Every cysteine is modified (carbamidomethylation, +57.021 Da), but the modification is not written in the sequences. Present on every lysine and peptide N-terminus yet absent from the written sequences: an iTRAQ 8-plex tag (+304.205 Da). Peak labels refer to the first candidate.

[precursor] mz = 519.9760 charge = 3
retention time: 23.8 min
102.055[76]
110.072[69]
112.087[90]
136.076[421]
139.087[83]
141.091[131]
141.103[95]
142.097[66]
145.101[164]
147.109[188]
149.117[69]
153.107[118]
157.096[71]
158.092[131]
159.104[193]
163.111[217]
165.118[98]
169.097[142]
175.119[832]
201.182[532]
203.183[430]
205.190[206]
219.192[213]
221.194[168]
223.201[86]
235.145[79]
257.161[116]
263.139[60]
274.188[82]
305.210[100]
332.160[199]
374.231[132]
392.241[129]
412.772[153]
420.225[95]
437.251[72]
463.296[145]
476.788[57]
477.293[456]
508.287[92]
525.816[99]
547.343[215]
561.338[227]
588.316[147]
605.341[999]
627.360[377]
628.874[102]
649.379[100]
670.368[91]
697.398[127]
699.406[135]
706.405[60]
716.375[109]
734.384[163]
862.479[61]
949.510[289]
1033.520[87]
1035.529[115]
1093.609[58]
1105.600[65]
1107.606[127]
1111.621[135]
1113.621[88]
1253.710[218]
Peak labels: 175.119 (y1 +R), 274.188 (y2 +V), 437.251 (y3 +Y), 508.287 (y4 +A), 605.341 (y5 +P), 734.384 (y6 +E), 392.241 (b1 +S), 412.772 (b2^2 +K), 477.293 (b3^2 +E), 525.816 (b4^2 +P), 561.338 (b5^2 +A), 158.092 (y1-NH3), 257.161 (y2-NH3), 420.225 (y3-NH3), 588.316 (y5-NH3), 716.375 (y6-H2O), 332.160 (internal PAY), 102.055 (immonium E), 112.087 (immonium R-NH3), 136.076 (immonium Y), 305.210 (tag ion)
Proposed peptide: SKEPAYVR [very strong]
Modified residues: only the fixed ones | Theoretical neutral mass: 1556.9136 Da | Error: -4.8 ppm | Matched intensity: 43% | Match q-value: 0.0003

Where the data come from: Species: Capra hircus. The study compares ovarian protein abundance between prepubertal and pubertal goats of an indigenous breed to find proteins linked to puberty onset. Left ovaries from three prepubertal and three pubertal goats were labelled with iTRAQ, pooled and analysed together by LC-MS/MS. Recorded for this sample: strain: Anhui white goat; material: ovary; itraq mix: prepubertal and pubertal ovaries. Proteins were digested with trypsin. Instrument: Q Exactive HF.